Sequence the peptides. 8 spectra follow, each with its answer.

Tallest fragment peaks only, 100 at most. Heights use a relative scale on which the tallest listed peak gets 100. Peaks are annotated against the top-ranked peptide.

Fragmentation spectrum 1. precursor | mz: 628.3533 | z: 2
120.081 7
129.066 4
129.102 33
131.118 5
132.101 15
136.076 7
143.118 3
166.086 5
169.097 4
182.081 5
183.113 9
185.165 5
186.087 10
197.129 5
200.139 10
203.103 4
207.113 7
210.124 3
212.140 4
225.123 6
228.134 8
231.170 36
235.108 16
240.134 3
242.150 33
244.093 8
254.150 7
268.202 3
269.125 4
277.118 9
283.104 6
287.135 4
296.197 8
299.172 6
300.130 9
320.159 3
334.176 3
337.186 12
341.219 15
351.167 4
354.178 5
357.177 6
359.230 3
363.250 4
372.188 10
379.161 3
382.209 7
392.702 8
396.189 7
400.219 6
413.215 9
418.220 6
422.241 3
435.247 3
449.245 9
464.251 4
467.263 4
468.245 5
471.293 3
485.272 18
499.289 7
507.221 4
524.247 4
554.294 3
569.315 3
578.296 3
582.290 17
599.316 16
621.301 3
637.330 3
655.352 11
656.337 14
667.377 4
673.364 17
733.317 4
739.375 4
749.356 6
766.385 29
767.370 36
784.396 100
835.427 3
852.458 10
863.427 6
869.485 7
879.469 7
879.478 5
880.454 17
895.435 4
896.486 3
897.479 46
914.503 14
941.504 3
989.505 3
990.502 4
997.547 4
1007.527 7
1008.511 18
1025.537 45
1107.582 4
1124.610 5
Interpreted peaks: b7+ = 784.396 | b8+ = 897.479 | b9+ = 1025.537 | y2+ = 231.170 | b7-NH3+ = 767.370 | internal QL = 242.150 | b7-H2O+ = 766.385 | b4+ = 485.272 | b9-NH3+ = 1008.511 | b5-NH3+ = 582.290 | b8-NH3+ = 880.454 | b5+ = 599.316 | y1+ = 132.101 | y3-H2O+ = 341.219 | b6+ = 656.337 | internal GQ = 186.087 | internal LN-CO = 200.139 | b3+ = 372.188 | b8++ = 449.245 | internal LNGQ = 413.215 | internal NGQ = 300.130 | b7++ = 392.702 | internal NE = 244.093 | internal LN = 228.134 | a8+ = 869.485 | b8-H2O+ = 879.469 | b9-H2O+ = 1007.527 | internal NEL = 357.177 | internal GQL = 299.172 | b4-NH3+ = 468.245 | b3-H2O+ = 354.178 | b10+ = 1124.610 | a9+ = 997.547 | b4-H2O+ = 467.263 | b10-NH3+ = 1107.582 | y3+ = 359.230 | b10-NH3++ = 554.294 | b6-NH3++ = 320.159
What it could be:
1. KNELNGQLQVL - firm

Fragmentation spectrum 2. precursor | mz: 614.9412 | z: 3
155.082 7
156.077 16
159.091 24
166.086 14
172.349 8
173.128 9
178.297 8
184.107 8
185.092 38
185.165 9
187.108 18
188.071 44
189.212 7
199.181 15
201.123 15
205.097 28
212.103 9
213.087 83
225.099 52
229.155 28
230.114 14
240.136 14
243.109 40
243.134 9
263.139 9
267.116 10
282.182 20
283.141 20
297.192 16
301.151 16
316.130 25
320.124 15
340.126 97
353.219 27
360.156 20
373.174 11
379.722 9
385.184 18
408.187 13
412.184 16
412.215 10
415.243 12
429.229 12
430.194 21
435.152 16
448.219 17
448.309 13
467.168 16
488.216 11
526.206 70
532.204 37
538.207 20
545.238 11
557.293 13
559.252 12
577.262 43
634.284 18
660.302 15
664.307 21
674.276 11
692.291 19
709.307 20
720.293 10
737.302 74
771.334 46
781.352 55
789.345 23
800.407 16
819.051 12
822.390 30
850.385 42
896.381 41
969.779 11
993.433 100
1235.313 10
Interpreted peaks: y8+ = 993.433 | b3+ = 340.126 | internal PD = 213.087 | b7+ = 737.302 | b4+ = 526.206 | y6+ = 781.352 | b2+ = 225.099 | y4+ = 577.262 | b8+ = 850.385 | y7+ = 896.381 | internal PD-CO = 185.092 | internal PDFGD = 532.204 | a8+ = 822.390 | y1+ = 205.097 | y2-H2O+ = 316.130 | W immonium = 159.091 | internal GDKE = 430.194 | a7+ = 709.307 | internal PDF = 360.156 | y5+ = 634.284 | internal FGDK = 448.219 | internal GDK = 301.151 | internal DFGD = 435.152 | internal PDFGDK = 660.302 | internal DFG = 320.124 | y4-H2O+ = 559.252 | y8-H2O++ = 488.216 | internal DKE = 373.174 | internal PGG = 212.103 | internal PG = 155.082
What it could be:
1. SHDWPGGIPDFGDKEW - firm

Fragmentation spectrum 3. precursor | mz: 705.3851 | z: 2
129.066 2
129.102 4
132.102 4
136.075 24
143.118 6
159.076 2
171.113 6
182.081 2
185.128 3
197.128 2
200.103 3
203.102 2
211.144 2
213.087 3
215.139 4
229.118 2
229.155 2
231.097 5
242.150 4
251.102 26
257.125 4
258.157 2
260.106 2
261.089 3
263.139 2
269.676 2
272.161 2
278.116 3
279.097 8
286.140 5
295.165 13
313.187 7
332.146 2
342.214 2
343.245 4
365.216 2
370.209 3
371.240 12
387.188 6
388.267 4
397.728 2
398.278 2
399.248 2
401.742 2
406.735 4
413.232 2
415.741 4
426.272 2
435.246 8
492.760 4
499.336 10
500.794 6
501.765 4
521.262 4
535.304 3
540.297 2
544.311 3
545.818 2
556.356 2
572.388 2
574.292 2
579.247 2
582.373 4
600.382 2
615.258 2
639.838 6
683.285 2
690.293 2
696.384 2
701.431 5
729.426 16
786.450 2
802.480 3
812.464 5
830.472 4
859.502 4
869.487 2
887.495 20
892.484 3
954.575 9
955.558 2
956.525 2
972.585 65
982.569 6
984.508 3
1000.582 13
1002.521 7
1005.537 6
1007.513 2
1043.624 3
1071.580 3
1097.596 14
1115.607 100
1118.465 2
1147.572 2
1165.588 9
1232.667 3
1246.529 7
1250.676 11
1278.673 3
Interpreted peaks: b10+ = 1115.607 | a9+ = 972.585 | internal DY-CO = 251.102 | Y immonium = 136.075 | b8+ = 887.495 | b6+ = 729.426 | b10-H2O+ = 1097.596 | y2+ = 295.165 | b9+ = 1000.582 | b3+ = 371.240 | a11+ = 1250.676 | b4+ = 499.336 | b8-H2O++ = 435.246 | internal DY = 279.097 | internal TGID = 387.188 | b9++ = 500.794 | internal GI = 171.113 | b9-H2O+ = 982.569 | internal GI-CO = 143.118 | b11++ = 639.838 | internal TE = 231.097 | a6+ = 701.431 | internal GID = 286.140 | b7-H2O+ = 812.464 | b7-H2O++ = 406.735 | b7+ = 830.472 | a3+ = 343.245 | a8+ = 859.502 | b5-H2O+ = 582.373 | b7++ = 415.741 | internal TI = 215.139 | y1+ = 132.102 | a7+ = 802.480 | internal TE-H2O = 213.087 | b11+ = 1278.673 | internal TET = 332.146 | internal ID = 229.118 | b5+ = 600.382 | internal TG = 159.076 | internal TI-H2O = 197.128 | a5+ = 572.388 | b8-H2O+ = 869.487 | internal TE-CO = 203.102 | b6++ = 365.216 | internal TGI = 272.161 | b2+ = 258.157 | precursor-H2O++ = 696.384
What it could be:
1. RTIKTETGIDYL - firm

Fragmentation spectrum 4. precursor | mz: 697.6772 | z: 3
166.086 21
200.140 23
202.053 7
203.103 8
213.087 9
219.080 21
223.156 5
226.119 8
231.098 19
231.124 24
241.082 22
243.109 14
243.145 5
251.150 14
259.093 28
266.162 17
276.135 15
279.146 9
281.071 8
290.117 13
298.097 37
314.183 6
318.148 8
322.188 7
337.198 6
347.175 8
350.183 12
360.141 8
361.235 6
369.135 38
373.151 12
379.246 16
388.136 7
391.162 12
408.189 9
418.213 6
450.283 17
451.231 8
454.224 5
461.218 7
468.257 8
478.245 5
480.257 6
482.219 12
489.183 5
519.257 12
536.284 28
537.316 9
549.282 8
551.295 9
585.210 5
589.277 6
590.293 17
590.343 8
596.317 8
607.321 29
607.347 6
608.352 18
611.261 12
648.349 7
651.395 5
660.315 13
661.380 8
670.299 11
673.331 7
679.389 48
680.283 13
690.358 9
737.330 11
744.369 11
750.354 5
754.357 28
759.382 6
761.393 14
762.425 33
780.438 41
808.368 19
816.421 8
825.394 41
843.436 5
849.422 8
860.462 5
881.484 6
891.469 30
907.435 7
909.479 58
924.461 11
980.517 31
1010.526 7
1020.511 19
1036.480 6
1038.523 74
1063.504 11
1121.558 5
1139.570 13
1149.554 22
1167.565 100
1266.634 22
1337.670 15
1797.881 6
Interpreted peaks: b11+ = 1167.565 | b10+ = 1038.523 | b9+ = 909.479 | b7+ = 679.389 | b8+ = 780.438 | y7+ = 825.394 | b8-H2O+ = 762.425 | b9-H2O+ = 891.469 | y5+ = 607.321 | y6+ = 754.357 | y4+ = 536.284 | internal EE = 259.093 | internal AK = 200.140 | b12+ = 1266.634 | b11-H2O+ = 1149.554 | internal EE-H2O = 241.082 | internal AM(+15.99) = 219.080 | y1+ = 166.086 | y7-NH3+ = 808.368 | internal TE = 231.098 | b10-H2O+ = 1020.511 | b6+ = 608.352 | b2+ = 266.162 | y5-NH3+ = 590.293 | b4+ = 450.283 | b3+ = 379.246 | b13+ = 1337.670 | y2-H2O+ = 276.135 | internal HL = 251.150 | y7-CH4SO+ = 761.393 | internal NQ = 243.109 | internal AM(+15.99)A = 290.117 | a11+ = 1139.570 | y4-NH3+ = 519.257 | y3-NH3+ = 391.162 | y8+ = 924.461 | y6-NH3+ = 737.330 | internal TE-H2O = 213.087 | y3+ = 408.189 | b5+ = 537.316 | y6-CH4SO+ = 690.358 | internal TE-CO = 203.103 | internal M(+15.99)AK = 347.175 | internal TEE = 360.141 | b7-H2O+ = 661.380 | b6-H2O+ = 590.343 | internal VAM(+15.99) = 318.148 | y8-NH3+ = 907.435 | internal EEE = 388.136 | internal HLA = 322.188 | internal M(+15.99)AKN = 461.218 | a10+ = 1010.526 | internal AM(+15.99)AK = 418.213 | b3-H2O+ = 361.235 | b17+ = 1797.881 | a9+ = 881.484 | y9-NH3+ = 1036.480 | internal AKN = 314.183 | y8-CH4SO+ = 860.462 | internal HL-CO = 223.156 | a7+ = 651.395 | y8-NH3++ = 454.224 | internal KN = 243.145 | internal TEEE = 489.183
What it could be:
1. KHLASAATEEEVAM(+15.99)AKNQF - firm

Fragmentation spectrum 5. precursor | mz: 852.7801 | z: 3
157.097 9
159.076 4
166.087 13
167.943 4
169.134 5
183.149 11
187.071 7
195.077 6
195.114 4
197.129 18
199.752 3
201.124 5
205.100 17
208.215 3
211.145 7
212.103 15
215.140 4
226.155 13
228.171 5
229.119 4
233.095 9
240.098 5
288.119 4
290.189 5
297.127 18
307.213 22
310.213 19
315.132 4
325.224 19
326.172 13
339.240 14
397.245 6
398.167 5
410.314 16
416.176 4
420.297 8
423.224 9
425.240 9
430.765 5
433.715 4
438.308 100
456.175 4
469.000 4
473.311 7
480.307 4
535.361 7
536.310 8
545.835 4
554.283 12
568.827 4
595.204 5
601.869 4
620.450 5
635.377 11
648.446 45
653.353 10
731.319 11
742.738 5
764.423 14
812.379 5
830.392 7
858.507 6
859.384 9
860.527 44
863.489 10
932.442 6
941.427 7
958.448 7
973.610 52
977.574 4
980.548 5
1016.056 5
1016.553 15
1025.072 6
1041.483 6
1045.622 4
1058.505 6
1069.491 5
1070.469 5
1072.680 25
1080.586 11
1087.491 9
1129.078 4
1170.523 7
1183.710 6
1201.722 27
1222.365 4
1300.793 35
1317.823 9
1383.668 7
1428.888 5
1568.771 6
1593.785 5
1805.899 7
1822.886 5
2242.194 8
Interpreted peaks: b4+ = 438.308 | b9+ = 973.610 | b6+ = 648.446 | b8+ = 860.527 | b12+ = 1300.793 | b11+ = 1201.722 | b10+ = 1072.680 | b3-H2O+ = 307.213 | internal PVI = 310.213 | b3+ = 325.224 | internal PV = 197.129 | y2+ = 297.127 | internal TM-CO = 205.100 | a4+ = 410.314 | b2+ = 226.155 | internal LPD = 326.172 | y1+ = 166.087 | internal PDLVE = 554.283 | internal PLPDLV = 635.377 | internal PDLVEV = 653.353 | internal PLPD = 423.224 | internal PDLV = 425.240 | internal TM = 233.095 | internal PLPDL = 536.310 | b21-H2O+ = 2242.194 | b4-H2O+ = 420.297 | internal GE = 187.071 | b5+ = 535.361 | b4-NH3++ = 211.145 | b11-H2O+ = 1183.710 | b16++ = 858.507 | b8++ = 430.765 | internal DL-CO = 201.124 | a6+ = 620.450 | b19++ = 1016.056 | b13+ = 1428.888 | internal PV-CO = 169.134 | internal VK = 228.171 | internal GEQT = 416.176 | internal TGE = 288.119 | internal DL = 229.119 | internal GEQ = 315.132 | internal TG = 159.076
What it could be:
1. KPVIPLPDLVEVKTGEEGEQTMF - firm

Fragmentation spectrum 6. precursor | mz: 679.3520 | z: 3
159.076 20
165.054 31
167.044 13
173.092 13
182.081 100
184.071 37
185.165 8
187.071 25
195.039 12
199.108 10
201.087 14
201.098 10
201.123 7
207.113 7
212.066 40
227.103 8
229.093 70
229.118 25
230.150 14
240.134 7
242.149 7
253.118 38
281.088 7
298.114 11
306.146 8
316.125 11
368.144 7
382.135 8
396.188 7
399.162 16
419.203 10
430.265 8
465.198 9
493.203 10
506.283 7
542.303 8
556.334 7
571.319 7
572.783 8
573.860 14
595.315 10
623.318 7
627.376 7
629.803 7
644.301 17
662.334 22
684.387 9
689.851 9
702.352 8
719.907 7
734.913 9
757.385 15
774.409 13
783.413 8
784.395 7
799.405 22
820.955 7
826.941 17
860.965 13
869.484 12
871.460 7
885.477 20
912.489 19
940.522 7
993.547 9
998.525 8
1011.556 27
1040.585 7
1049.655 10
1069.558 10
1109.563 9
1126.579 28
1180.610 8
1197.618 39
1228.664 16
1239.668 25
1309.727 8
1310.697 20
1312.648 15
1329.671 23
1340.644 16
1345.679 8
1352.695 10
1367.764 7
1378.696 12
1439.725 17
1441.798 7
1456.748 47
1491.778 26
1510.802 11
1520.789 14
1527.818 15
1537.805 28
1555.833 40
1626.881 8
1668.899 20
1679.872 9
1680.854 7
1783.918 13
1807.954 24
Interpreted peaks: y1+ = 182.081 | b2+ = 229.093 | b12+ = 1456.748 | b2-NH3+ = 212.066 | y2+ = 253.118 | b13-H2O+ = 1537.805 | y12+ = 1491.778 | y15+ = 1807.954 | b14+ = 1668.899 | b12-NH3+ = 1439.725 | b4-H2O+ = 399.162 | b15+ = 1783.918 | y14++ = 860.965 | y11+ = 1378.696 | b3+ = 316.125 | b3-H2O+ = 298.114 | a2+ = 201.098 | y11++ = 689.851 | internal STKI = 430.265 | internal ERQK = 542.303 | y3+ = 368.144
What it could be:
1. NNSTKIQEERQKVIDAY - firm

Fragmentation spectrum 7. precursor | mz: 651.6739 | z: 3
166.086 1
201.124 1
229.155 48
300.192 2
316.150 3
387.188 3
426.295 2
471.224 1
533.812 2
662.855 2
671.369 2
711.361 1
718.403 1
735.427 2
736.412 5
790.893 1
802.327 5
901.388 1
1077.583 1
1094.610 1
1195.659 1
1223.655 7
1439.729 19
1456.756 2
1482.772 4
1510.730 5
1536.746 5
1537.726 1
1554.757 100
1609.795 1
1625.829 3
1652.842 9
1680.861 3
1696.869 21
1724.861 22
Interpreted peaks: b13+ = 1554.757 | y2+ = 229.155 | b15+ = 1724.861 | a15+ = 1696.869 | b12+ = 1439.729 | b10+ = 1223.655 | b6-NH3+ = 736.412 | b13-H2O+ = 1536.746 | b3+ = 426.295 | b6-H2O+ = 735.427 | y3+ = 300.192 | b11++ = 662.855 | a10+ = 1195.659 | b12-H2O++ = 711.361 | b9-NH3+ = 1077.583 | internal PPFE = 471.224 | b9+ = 1094.610 | b13-NH3+ = 1537.726
What it could be:
1. LRREPTPPFETDDVAPL - firm

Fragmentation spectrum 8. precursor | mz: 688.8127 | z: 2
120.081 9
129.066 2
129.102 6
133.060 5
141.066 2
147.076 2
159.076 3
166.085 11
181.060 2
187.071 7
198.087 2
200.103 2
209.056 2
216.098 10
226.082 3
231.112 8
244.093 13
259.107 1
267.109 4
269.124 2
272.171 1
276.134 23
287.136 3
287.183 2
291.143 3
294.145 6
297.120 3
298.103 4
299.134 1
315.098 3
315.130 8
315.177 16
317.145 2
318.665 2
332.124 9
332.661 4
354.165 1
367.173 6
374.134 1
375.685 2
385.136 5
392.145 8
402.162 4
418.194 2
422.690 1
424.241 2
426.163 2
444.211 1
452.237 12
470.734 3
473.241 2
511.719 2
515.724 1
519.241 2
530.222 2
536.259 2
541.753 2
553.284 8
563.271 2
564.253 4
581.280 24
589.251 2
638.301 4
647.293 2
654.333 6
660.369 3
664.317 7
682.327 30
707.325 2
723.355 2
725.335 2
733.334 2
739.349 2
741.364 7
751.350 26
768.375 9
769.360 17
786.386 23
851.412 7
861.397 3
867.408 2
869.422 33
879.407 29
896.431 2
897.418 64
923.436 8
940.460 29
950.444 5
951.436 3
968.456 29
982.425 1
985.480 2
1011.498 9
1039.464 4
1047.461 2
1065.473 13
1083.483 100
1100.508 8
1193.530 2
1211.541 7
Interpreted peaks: b10+ = 1083.483 | b8+ = 897.418 | a8+ = 869.422 | b6+ = 682.327 | b9+ = 968.456 | b8-H2O+ = 879.407 | a9+ = 940.460 | b7-H2O+ = 751.350 | b5+ = 581.280 | y2-H2O+ = 276.134 | b7+ = 769.360 | b3+ = 315.177 | b10-H2O+ = 1065.473 | internal DQ = 244.093 | b4+ = 452.237 | y1+ = 166.085 | internal SQ = 216.098 | F immonium = 120.081 | a5+ = 553.284 | y3-NH3+ = 392.145 | internal QAD = 315.130 | b6-H2O+ = 664.317 | b11+ = 1211.541 | internal AD = 187.071 | a7+ = 741.364 | y2+ = 294.145 | a6+ = 654.333 | b9-H2O+ = 950.444 | b6-H2O++ = 332.661 | b5-NH3+ = 564.253 | internal HE = 267.109 | internal SQAD = 402.162 | internal SQA = 287.136 | b9-NH3+ = 951.436 | b2+ = 159.076 | a4+ = 424.241 | b2-H2O+ = 141.066 | b11-H2O+ = 1193.530 | internal TSQ = 317.145 | a3+ = 287.183 | b5-H2O+ = 563.271 | internal SQA-H2O = 269.124 | internal SQ-H2O = 198.087 | internal QA = 200.103 | internal TSQ-H2O = 299.134
What it could be:
1. TGRHETSQADQF - firm

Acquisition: Taxonomy: Caenorhabditis elegans. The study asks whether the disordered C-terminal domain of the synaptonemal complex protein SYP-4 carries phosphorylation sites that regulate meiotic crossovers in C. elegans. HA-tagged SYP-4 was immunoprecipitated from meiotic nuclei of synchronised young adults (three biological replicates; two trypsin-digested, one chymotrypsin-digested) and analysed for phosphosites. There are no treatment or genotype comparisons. Meiotic nuclei isolated from young adults; anti-HA immunoprecipitation of SYP-4::HA, SDS-PAGE, in-gel trypsin or chymotrypsin digestion; nanoLC C18 (HSS T3) coupled to Orbitrap Fusion Lumos, positive mode, data-dependent MS/MS; Mascot search with phospho (STY). Enzyme used for proteolysis: chymotrypsin.